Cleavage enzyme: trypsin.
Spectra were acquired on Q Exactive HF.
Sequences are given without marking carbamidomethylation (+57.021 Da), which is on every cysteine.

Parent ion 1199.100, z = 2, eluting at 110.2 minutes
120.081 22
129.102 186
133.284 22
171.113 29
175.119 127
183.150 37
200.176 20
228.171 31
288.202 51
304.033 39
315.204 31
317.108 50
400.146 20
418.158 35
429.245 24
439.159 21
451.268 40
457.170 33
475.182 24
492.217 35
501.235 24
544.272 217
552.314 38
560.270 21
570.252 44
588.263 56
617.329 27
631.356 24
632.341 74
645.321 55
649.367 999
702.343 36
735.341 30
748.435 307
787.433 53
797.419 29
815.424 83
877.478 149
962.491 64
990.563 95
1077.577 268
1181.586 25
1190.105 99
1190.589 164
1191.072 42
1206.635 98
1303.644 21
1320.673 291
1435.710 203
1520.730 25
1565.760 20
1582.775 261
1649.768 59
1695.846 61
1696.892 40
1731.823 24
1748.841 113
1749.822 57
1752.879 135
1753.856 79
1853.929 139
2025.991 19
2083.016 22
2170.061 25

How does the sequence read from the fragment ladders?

The precursor appears at m/z 1199.100 with charge 2+; its neutral mass is 2396.185 Da.

y ladder from the C-terminus, baseline water + proton = 19.018:
y1 175.119: +156.101 = R
y2 288.202: +113.083 = L/I
y3 451.268: +163.066 = Y
y4 552.314: +101.046 = T
y5 649.367: +97.053 = P
y6 748.435: +99.068 = V
y7 877.478: +129.043 = E
y8 990.563: +113.085 = L/I
y10 1206.635: +216.072 = a gap that fits D + T, or E + S (order open)
y11 1320.673: +114.038 = N
y12 1435.710: +115.037 = D
y13 1582.775: +147.065 = F
y14 1695.846: +113.071 = L/I
y15 1752.879: +57.033 = G
y16 1853.929: +101.050 = T
y18 2025.991: +172.062 = a gap that fits D + G (order open)
y19 2083.016: +57.025 = G
Delta (MH+ - last y): 314.18 = a gap that fits K + W (order open)

b ladder, read from the N-terminal end, beginning with a proton (1.007):
b2 228.171: +227.164 = a gap that fits K + V (order open)
b3 315.204: +87.033 = S
b(n) 429.245: +114.041 = tentatively N, or G + G
b(n) 544.272: +115.027 = D
b(n) 645.321: +101.049 = T
b(n) 702.343: +57.022 = G
b(n) 815.424: +113.081 = L/I
b(n) 962.491: +147.067 = F
b(n) 1520.730: +558.239 = an unresolved gap
b(n) 1649.768: +129.038 = E
b(n) 1748.841: +99.073 = V

Joining the ladders at b 429.245 and y 2025.991: 57.04 = G

What the steps support is <227.164>SGGDTGLFDN<216.072>LEVPTYLR; they leave the rest open. I and L are not distinguished.

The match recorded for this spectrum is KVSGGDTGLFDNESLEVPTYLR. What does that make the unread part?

KV weighs 227.163, for the gap of 227.164.
ES weighs 216.075, for the gap of 216.072.
Calculated mass 2396.186 Da; observed 2396.185 Da.

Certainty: high
Peaks accounted for: 120.081: imm(F) | 171.113: internal-GL | 175.119: y1 | 200.176: a2 | 228.171: b2 | 288.202: y2 | 315.204: b3 | 317.108: internal-SGGD | 429.245: b5 | 451.268: y3 | 544.272: b6 | 552.314: y4 | 617.329: a7 | 631.356: y5-H2O | 632.341: y5-NH3 | 645.321: b7 | 649.367: y5 | 702.343: b8 | 748.435: y6 | 787.433: a9 | 797.419: b9-H2O | 815.424: b9 | 877.478: y7 | 962.491: b10 | 990.563: y8 | 1190.105: precursor-H2O^2 | 1190.589: precursor-NH3^2 | 1206.635: y10 | 1303.644: y11-NH3 | 1320.673: y11 | 1435.710: y12 | 1520.730: b15 | 1565.760: y13-NH3 | 1582.775: y13 | 1649.768: b16 | 1695.846: y14 | 1731.823: b17-NH3 | 1748.841: b17 | 1752.879: y15 | 1853.929: y16 | 2025.991: y18 | 2083.016: y19